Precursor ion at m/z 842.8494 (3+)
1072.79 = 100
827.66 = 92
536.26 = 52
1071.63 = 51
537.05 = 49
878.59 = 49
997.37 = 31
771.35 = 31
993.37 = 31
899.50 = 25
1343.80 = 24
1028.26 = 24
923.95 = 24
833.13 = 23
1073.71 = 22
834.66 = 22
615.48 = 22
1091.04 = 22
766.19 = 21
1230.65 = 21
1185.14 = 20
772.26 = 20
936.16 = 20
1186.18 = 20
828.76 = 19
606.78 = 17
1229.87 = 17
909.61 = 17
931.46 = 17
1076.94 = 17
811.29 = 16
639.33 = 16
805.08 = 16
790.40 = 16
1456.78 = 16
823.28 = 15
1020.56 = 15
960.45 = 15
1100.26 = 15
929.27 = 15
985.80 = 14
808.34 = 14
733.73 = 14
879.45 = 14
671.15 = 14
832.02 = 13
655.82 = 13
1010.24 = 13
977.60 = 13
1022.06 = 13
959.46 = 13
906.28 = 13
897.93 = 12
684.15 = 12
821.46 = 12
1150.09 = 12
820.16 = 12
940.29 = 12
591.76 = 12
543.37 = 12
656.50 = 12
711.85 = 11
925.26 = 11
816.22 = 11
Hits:
  (tmt)-VTILN(deam)GASQDLIPQLK(tmt)K(tmt) 0.98
Chemical formula: C106[13C]12H203N24[15N]3O32
Calculated mass: 2525.5401 Da
Precursor error: -5.4 ppm
Bond coverage: 6 of 16
From protein: Catechol O-methyltransferase (Comt, P22734)
Organism: Rattus norvegicus
Fragment ions:
536.26 y5++
543.37 b3+
615.48 b10++
656.50 b4+
733.73 y16+++ or y2+
771.35 b5+ or y9++
878.59 y12++
899.50 b7+
936.16 y13++
1071.63 y5+

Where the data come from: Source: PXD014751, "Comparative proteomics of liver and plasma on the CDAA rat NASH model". Species: Rattus norvegicus. The sample: strain: Han Wistar (RjHan:WI); time: 12 weeks on diet; diet: CDAA and CSAA animals mixed in one TMT plex. Peptides were produced with trypsin as the protease. Measured on Orbitrap Fusion Lumos (CID). Fragments were measured at unit resolution, so match them within 0.5 m/z.